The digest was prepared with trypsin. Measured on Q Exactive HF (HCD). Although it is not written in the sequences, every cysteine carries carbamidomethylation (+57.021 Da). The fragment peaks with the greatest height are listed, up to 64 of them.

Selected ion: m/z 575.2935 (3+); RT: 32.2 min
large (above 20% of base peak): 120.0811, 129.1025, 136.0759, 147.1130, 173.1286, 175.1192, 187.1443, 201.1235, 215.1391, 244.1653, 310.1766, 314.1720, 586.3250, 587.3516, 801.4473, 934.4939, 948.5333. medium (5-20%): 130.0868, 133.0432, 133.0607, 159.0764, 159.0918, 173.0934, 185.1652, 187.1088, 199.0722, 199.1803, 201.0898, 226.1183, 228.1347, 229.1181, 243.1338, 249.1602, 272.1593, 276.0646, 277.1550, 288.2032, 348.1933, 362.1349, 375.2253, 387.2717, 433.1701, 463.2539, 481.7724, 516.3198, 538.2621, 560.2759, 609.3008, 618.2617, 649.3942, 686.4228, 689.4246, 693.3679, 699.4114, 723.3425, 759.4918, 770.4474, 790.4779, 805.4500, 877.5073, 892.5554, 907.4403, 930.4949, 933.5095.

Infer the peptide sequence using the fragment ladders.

Precursor m/z = 575.2935, charge = 3+, neutral mass = 1722.859 Da.

From the C-terminus, the y series, with water plus one proton (19.018) as its origin:
y1 175.1192: +156.1014 = R
y2 288.2032: +113.0840 = L/I
y3 387.2717: +99.0685 = V
y4 516.3198: +129.0481 = E
y5 587.3516: +71.0318 = A
y6 686.4228: +99.0712 = V
y7 801.4473: +115.0245 = D
y8 930.4949: +129.0476 = E
From the final y ion to the whole peptide (MH+): 793.37 = an open gap

b ladder (N-terminus first), start = proton (1.007):
b ion 538.2621: +537.2548 = an open gap
b ion 609.3008: +71.0387 = A
b ion 723.3425: +114.0417 = N

Between the cleavages of b 723.3425 and y 930.4949, by the precursor mass: 71.04 = A

Partial sequence: (537.2548 Da)ANAEDVAEVLR. Each L may be isoleucine.

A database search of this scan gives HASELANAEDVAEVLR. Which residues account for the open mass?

HASEL weighs 537.255, for the gap of 537.2548.
The peptide's calculated mass is 1722.854 Da.

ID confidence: confident
Assigned peaks: 175.1192 y1; 288.2032 y2; 387.2717 y3; 516.3198 y4; 538.2621 b5; 587.3516 y5; 609.3008 b6; 686.4228 y6; 723.3425 b7; 801.4473 y7; 930.4949 y8
Probably mixed in: ESYAIYIYK (2+, m/z 575.29): 147.1130 y1; 310.1766 y2; 586.3250 y4; 699.4114 y5; 770.4474 y6; 933.5095 y7